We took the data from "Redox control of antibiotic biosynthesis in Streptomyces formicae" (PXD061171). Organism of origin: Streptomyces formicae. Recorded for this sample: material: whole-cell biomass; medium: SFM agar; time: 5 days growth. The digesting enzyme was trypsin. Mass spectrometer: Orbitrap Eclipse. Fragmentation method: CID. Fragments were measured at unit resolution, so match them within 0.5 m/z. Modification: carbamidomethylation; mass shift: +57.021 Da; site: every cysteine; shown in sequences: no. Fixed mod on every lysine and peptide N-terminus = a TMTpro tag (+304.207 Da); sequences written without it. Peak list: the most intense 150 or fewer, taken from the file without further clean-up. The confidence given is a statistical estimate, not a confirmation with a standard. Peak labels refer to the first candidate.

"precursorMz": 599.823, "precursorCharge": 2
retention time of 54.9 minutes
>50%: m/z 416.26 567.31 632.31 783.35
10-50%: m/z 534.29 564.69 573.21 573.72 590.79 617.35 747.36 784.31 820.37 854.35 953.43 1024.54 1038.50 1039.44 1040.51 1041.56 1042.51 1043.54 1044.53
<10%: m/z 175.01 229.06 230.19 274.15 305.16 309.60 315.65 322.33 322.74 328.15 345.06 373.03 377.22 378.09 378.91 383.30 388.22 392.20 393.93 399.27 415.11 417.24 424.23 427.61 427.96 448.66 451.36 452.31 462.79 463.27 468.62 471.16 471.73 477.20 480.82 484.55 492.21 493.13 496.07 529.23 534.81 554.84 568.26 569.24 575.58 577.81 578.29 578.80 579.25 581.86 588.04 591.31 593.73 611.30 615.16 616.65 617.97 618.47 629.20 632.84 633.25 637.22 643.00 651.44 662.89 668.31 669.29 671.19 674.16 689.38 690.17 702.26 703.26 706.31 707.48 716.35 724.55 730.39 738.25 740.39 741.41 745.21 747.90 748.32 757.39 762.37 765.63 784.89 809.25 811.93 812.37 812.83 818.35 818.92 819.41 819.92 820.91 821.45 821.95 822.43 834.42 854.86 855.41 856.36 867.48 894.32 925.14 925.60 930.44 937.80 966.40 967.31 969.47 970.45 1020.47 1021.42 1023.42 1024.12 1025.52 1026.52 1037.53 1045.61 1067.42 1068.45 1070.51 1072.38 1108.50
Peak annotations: y1 +R (175.01), y4 +AVA (416.26), y6 +TD (632.31), y7 +D (747.36), b1 +F (452.31), b2 +D (567.31), b4 +TD (783.35), b5 +A (854.35), b6 +V (953.43), b7 +A (1024.54), y2-NH3 (229.06), y4-NH3 (399.27), y7-NH3 (730.39), p-H2O²⁺ (590.79), y4 13C (417.24), b2 13C (568.26), b4 13C (784.31), b7 13C (1025.52)
Proposed sequence: FDTDAVAR, confident
PTMs: only the fixed ones | Elemental formula: C46[13C]7H84N12[15N]2O17 | Explained intensity: 43% | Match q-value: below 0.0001 | Source protein: Lipoprotein (KY5_5203c, A0A291QET4) | Residues whose order the peaks leave open: T3-D4